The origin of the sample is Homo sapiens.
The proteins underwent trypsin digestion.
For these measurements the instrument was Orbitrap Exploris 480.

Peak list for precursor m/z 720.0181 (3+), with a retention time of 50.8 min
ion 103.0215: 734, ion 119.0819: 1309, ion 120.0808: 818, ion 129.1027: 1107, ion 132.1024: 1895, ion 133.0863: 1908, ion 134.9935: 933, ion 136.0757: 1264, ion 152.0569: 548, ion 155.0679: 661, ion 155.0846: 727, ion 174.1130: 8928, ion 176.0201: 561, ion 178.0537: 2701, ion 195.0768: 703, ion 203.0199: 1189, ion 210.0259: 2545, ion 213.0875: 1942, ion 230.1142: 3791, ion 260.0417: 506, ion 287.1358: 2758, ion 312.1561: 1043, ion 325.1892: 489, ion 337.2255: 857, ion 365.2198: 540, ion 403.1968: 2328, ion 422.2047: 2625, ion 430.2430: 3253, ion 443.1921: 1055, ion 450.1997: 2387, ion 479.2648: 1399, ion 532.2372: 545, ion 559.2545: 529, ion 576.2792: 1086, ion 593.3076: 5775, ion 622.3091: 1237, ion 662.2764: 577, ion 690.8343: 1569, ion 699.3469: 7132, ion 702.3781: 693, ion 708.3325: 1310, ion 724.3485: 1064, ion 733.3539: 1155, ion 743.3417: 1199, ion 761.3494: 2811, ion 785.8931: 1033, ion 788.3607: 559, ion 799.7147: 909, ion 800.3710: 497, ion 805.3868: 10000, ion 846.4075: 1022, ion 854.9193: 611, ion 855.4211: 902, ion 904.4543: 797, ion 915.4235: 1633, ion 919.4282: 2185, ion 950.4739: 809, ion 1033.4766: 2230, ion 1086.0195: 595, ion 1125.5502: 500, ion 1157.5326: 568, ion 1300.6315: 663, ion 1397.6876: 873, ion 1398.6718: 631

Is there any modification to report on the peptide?
No, none to report.

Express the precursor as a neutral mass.
First m/z − 1.00728, then × 3: 2157.032 Da.

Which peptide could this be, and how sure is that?
  TQGYPDVPGPLNNPDYPGTR (99%)

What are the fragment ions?
136.0757 imm(Y); 213.0875 b2-17; 230.1142 b2; 287.1358 b3; 312.1561 int(PDV); 325.1892 int(PLN); 365.2198 int(PGPL); 403.1968 y7^2; 422.2047 a4; 430.2430 y4; 450.1997 b4; 479.2648 int(PGPLN); 576.2792 y5-17; 593.3076 y5; 622.3091 y11^2; 662.2764 b6; 690.8343 y13-17^2; 699.3469 y13^2; 708.3325 y6; 733.3539 a7; 743.3417 b7-18; 761.3494 b7; 788.3607 y7-17; 805.3868 y7; 846.4075 y16-17^2; 854.9193 y16^2; 855.4211 y16^2+i; 915.4235 b9; 919.4282 y8; 1033.4766 y9; 1300.6315 y12; 1397.6876 y13